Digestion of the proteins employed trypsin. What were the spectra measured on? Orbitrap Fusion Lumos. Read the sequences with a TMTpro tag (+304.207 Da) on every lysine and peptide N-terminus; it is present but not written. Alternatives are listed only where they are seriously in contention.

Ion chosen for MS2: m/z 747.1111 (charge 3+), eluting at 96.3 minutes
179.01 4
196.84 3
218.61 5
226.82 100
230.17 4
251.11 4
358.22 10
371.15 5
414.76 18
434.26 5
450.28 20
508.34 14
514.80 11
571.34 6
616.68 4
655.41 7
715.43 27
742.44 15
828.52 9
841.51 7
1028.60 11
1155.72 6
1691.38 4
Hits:
1) EPAILAEISGIVSFGK (99%)
Chemical formula: C91[13C]14H173N19[15N]4O29
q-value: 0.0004
Precursor neutral mass: 2238.311 Da
Stretches of unproven order: P2-I4, A6-E7, I8-I11, G15-K16
Matched peaks: b1 (434.26), y2 (508.34), y3 (655.41), b4 (715.43), y4 (742.44), b5 (828.52), y5 (841.51), b7 (1028.60)